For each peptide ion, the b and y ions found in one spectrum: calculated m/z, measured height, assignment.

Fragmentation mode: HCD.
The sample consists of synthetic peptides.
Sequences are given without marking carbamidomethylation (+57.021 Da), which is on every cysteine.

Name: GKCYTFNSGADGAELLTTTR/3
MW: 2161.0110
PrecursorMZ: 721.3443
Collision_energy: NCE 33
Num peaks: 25
175.12 214 y1
186.12 119 b2
276.17 90 y2
346.15 65 b3
377.21 235 y3
478.26 895 y4
479.71 31 b8²⁺
509.22 84 b4
591.35 999 y5
610.27 74 b5
629.76 32 b12²⁺
704.43 708 y6
757.33 50 b6
833.47 648 y7
871.38 71 b7
904.51 186 y8
961.53 355 y9
1076.56 275 y10
1086.47 47 b10
1147.60 47 y11
1201.49 45 b11
1204.62 59 y12
1258.52 51 b12
1291.65 62 y13
1571.68 32 b15

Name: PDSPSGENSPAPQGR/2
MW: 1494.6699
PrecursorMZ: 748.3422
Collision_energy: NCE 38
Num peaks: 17
175.12 126 y1
213.09 798 b2
232.14 193 y2
300.12 458 b3
457.25 669 y4
528.29 101 y5
598.79 160 y12²⁺
625.34 999 y6
670.27 79 b7
712.37 430 y7
826.42 457 y8
955.46 170 y9
1012.48 378 y10
1099.51 468 y11
1196.57 719 y12
1283.60 221 y13
1398.62 211 y14

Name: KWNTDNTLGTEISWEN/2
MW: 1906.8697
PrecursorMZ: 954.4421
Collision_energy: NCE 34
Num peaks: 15
133.06 471 y1
262.10 999 y2
315.18 176 b2
429.22 164 b3
448.18 455 y3
535.21 146 y4
645.30 495 b5
759.34 293 b6
860.39 558 b7
973.47 923 b8
1030.50 398 b9
1131.54 397 b10
1260.59 722 b11
1373.67 231 b12
1460.70 163 b13

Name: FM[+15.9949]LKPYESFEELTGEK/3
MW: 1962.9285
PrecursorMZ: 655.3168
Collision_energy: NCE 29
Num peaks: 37
147.11 102 y1
274.16 15 y5²⁺
276.16 44 y2
295.11 385 b2
333.18 300 y3
398.71 27 b6²⁺
403.20 17 y7²⁺
408.20 173 b3
434.22 454 y4
463.23 90 b7²⁺
476.73 77 y8²⁺
506.74 150 b8²⁺
520.25 15 y9²⁺
536.29 42 b4
547.31 395 y5
580.28 34 b9²⁺
633.34 27 b5
644.80 56 b10²⁺
676.35 689 y6
709.32 43 b11²⁺
714.83 183 y12²⁺
778.88 106 y13²⁺
796.41 92 b6
805.39 999 y7
835.42 105 y14²⁺
908.94 143 y15²⁺
909.42 155 b15²⁺
925.45 142 b7
952.46 347 y8
1012.48 214 b8
1039.49 421 y9
1159.55 68 b9
1168.54 103 y10
1288.59 14 b10
1331.60 24 y11
1417.63 30 b11
1428.65 192 y12

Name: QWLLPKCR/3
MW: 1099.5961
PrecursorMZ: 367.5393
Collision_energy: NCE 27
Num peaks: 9
175.12 164 y1
280.65 999 y4²⁺
335.15 177 y2
337.19 362 y5²⁺
393.74 108 y6²⁺
463.24 218 y3
486.78 36 y7²⁺
560.30 688 y4
673.38 62 y5

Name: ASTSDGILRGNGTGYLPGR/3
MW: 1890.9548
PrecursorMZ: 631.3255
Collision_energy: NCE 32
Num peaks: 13
159.08 128 b2
175.12 45 y1
329.19 224 y3
442.28 58 y4
574.30 155 y11²⁺
630.84 494 y12²⁺
662.36 169 y6
687.39 169 y13²⁺
715.90 999 y14²⁺
773.41 835 y15²⁺
816.93 905 y16²⁺
867.45 517 y17²⁺
910.97 120 y18²⁺

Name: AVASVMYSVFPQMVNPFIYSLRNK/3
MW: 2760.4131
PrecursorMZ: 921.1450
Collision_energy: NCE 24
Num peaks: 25
147.11 26 y1
171.11 244 b2
242.15 161 b3
329.18 219 b4
428.25 171 b5
559.29 102 b6
569.32 39 y9²⁺
617.37 42 y5
626.35 30 y10²⁺
722.35 67 b7
741.40 33 y12²⁺
780.44 85 y6
805.43 49 y13²⁺
853.96 999 y14²⁺
927.49 867 y15²⁺
977.02 280 y16²⁺
1020.54 573 y17²⁺
1102.07 696 y18²⁺
1137.64 87 y9
1167.59 805 y19²⁺
1217.13 144 y20²⁺
1251.68 86 y10
1260.64 148 y21²⁺
1296.16 154 y22²⁺
1706.90 65 y14